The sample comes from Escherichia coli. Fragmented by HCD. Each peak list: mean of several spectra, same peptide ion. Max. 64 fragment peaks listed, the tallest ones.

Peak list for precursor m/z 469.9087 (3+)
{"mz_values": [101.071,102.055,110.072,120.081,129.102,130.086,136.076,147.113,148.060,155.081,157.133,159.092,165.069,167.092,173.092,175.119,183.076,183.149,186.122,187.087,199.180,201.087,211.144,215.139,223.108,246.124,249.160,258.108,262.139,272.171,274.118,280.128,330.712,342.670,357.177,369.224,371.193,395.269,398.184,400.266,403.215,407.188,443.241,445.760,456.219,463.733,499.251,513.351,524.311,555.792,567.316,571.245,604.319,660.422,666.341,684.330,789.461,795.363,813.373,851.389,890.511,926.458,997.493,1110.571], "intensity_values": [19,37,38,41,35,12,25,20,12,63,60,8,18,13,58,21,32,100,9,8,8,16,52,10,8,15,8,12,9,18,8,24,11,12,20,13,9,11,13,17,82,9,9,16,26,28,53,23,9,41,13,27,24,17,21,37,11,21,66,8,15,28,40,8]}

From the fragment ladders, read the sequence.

The neutral mass is 1406.704 Da for the 3+ precursor at m/z 469.9087.

The y series is read from the C-terminus and starts from water plus a proton (19.018):
y1 147.113: +128.095 = K
y2 262.139: +115.026 = D
y? 456.219: +194.080 = maybe G + H; order not shown
y? 571.245: +115.026 = D
y? 684.330: +113.085 = L/I
y? 813.373: +129.043 = E
y? 926.458: +113.085 = L/I
y? 997.493: +71.035 = A
y? 1110.571: +113.078 = L/I
Difference between MH+ and the last y ion: 297.14 = a stretch that the mass alone does not identify

Putting the steps together: [297.14]LALELD[194.080]DK. This is not a full sequence. Mass does not tell L from I, so L stands for either.

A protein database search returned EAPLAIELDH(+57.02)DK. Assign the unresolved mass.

297.14 = EAP (calculated 297.132)
194.080 = H(+57.02) (calculated 194.080)
Total: 1406.704 Da calculated, 1406.704 Da from the precursor.

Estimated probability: 95%
Peaks accounted for:
m/z 147.11: y1
m/z 262.14: y2
m/z 456.22: y3
m/z 571.25: y4
m/z 684.33: y5
m/z 342.67: y5²⁺
m/z 813.37: y6
m/z 407.19: y6²⁺
m/z 926.46: y7
m/z 463.73: y7²⁺
m/z 997.49: y8
m/z 499.25: y8²⁺
m/z 1110.57: y9
m/z 555.79: y9²⁺
m/z 604.32: y10²⁺
m/z 403.22: y10³⁺
m/z 201.09: b2
m/z 129.10: y1-H2O
m/z 130.09: y1-NH3
m/z 795.36: y6-H2O
m/z 398.18: y6-H2O²⁺
m/z 183.08: b2-H2O
m/z 280.13: b3-H2O
m/z 102.06: a1
m/z 173.09: a2
m/z 183.15: int PL-CO
m/z 211.14: int PL
m/z 395.27: int PLAI
m/z 524.31: int PLAIE
m/z 110.07: immonium H